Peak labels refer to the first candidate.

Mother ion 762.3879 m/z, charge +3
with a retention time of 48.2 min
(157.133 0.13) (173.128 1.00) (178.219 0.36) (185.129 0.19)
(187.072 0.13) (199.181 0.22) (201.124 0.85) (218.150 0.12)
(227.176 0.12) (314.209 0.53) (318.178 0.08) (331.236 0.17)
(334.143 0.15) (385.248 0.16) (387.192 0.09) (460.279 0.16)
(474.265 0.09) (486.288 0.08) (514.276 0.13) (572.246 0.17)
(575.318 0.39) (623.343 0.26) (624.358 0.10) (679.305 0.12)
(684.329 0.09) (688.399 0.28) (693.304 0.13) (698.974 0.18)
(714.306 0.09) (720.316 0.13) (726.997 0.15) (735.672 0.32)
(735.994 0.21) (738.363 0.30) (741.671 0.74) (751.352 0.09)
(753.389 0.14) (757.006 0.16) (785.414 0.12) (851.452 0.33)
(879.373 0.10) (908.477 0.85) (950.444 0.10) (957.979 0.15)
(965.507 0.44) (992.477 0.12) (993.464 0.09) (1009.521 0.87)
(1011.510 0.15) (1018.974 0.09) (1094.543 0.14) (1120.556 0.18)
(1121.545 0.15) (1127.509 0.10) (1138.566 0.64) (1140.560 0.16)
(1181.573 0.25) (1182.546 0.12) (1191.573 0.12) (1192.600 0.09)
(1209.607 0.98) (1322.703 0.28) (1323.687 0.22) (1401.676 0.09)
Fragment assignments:
  474.265 y4
  575.318 y5
  688.399 y6
  851.452 y7
  908.477 y8
  965.507 y9
  1094.543 y10
  1181.573 y11
  1401.676 y13
  957.979 y18(2+)
  227.176 b2
  785.414 b8
  992.477 y19-18(2+)
  199.181 a2
Shortlist:
  LIGSPPGYVGYSEGGYLTEAVR | 99%
Modified residues: none | Elemental formula: C104H157N25O33 | Precursor error: +1.9 ppm | Share of listed intensity explained: 23% | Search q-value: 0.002 | Order taken from the database: G3-S4, P5-Y8, G10-Y11, E19-R22

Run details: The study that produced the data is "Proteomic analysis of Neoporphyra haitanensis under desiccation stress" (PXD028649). This one is from Pyropia haitanensis. Recorded for this sample: material: thalli; treatment: hydrated (control). The peptides result from digestion with trypsin. The fragmentation method was HCD, and the measurements were made on Orbitrap Fusion Lumos.